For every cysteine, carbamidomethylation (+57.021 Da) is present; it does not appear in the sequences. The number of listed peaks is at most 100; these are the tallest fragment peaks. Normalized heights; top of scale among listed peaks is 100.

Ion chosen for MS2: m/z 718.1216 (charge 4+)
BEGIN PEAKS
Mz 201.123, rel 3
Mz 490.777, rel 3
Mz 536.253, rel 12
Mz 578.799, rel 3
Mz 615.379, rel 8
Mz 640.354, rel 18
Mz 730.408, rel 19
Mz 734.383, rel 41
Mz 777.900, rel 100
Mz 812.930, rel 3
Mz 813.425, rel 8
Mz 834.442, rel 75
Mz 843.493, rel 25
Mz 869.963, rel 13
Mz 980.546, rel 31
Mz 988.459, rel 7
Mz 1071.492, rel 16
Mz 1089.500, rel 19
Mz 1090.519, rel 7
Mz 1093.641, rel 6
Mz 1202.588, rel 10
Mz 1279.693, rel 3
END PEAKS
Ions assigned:
- 615.38: y5
- 730.41: y6
- 843.49: y7
- 980.55: y8
- 490.78: y8++
- 1093.64: y9
- 1279.69: y11
- 640.35: y11++
- 734.38: y13++
- 777.90: y14++
- 834.44: y15++
- 988.46: b9
- 1089.50: b10
- 1202.59: b11
- 1071.49: b10-H2O
- 536.25: b10-H2O++
- 201.12: int(IS)
Candidate peptides:
- VKTDEETGQTIISGMGELHLDILVDR, probability 45%
- VKTDEETGQTIISGMGELHLDIIVDR, probability 45%
Observed mass: 2868.457 Da

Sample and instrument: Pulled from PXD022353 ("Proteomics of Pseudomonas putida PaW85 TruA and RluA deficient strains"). Sample organism: Pseudomonas putida KT2440. Conditions of this sample: strain: PaW85 (KT2440 isogenic); material: whole cells; genotype: wild type; medium: M9 glucose + casamino acids; time: mid-log phase. The protease here was trypsin. Instrument used: LTQ Orbitrap XL.